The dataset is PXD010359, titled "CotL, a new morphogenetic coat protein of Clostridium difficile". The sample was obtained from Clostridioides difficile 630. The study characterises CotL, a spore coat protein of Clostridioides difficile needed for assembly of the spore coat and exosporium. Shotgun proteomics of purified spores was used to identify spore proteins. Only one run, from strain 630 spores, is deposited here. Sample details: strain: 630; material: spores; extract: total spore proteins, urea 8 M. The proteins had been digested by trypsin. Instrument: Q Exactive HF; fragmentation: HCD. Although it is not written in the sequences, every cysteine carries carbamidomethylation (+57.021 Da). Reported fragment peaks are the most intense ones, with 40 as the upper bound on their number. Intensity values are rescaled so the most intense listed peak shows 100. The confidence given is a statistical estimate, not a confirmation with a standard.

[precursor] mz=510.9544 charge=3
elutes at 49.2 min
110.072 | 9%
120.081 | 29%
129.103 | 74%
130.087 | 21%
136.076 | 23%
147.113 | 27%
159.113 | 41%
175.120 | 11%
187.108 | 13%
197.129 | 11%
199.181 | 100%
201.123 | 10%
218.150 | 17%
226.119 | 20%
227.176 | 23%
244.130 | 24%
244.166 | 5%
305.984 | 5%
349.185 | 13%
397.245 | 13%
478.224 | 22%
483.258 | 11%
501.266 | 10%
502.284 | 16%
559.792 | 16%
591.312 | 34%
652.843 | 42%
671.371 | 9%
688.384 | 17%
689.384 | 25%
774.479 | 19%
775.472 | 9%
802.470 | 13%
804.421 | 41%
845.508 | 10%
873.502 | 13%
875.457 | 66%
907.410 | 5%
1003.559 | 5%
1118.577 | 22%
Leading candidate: LISVDKANVLESSR - 99%
Modifications: none; Formula: C65H115N19O23; Calculated monoisotopic mass: 1529.8413 Da; Explained intensity: 56%; Backbone bonds with an ion: 9 of 13; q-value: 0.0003; Species: Clostridioides difficile; Measured neutral mass: 1529.841 Da
Peak identities: 159.113: int SV-28; 175.120: y1; 187.108: int SV; 199.181: a2; 201.123: int IS; 227.176: b2; 244.130: int DK; 349.185: y3; 478.224: y4; 502.284: y9^2+; 559.792: y10^2+; 591.312: y5; 652.843: y12^2+; 804.421: y7; 875.457: y8; 1003.559: y9; 1118.577: y10